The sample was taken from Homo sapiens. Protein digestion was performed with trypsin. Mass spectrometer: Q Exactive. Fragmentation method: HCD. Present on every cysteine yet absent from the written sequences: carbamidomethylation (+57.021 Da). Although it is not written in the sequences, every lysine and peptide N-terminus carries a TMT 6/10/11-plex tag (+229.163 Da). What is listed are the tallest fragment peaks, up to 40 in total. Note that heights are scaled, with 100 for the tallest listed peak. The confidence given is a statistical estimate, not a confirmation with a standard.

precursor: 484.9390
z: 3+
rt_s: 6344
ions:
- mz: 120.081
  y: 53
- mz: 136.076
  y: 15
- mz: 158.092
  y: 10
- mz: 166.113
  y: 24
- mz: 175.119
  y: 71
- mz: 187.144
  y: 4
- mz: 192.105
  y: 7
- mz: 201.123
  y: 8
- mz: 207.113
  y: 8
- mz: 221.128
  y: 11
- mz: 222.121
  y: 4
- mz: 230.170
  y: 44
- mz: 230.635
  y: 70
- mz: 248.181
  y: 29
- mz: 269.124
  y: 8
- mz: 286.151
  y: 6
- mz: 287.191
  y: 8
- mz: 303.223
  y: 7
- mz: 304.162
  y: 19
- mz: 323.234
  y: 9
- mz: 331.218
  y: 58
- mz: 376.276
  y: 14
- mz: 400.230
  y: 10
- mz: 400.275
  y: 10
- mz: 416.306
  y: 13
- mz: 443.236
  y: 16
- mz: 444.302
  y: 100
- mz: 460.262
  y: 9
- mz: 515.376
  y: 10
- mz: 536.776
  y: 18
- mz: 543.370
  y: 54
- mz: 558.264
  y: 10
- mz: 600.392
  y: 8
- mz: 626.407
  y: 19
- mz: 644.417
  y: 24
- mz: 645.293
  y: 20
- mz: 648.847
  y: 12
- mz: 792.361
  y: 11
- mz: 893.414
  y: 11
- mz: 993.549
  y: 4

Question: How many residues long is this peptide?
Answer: 10 amino acid residues.

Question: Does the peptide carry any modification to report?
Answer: No, none to report.

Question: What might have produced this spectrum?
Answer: TLVTFSDERR
Match probability: 0.99
Other candidates: none

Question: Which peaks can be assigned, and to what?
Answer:
444.302,b2
175.119,y1
230.635,y3(2+)
331.218,b1
543.370,b3
120.081,F immonium
230.170,intact tag
644.417,b4
166.113,y2(2+)
645.293,y5-17
626.407,b4-18
443.236,y3-17
416.306,a2
893.414,y7-17
792.361,y6-17
158.092,y1-17
558.264,y4-17
515.376,a3
460.262,y3
201.123,internal VT
303.223,a1
286.151,internal ER
222.121,y3-17(2+)
993.549,b7

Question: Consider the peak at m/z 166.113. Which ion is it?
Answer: The ion y2(2+) accounts for m/z 166.113: the last 2 residues (RR), charge 2+.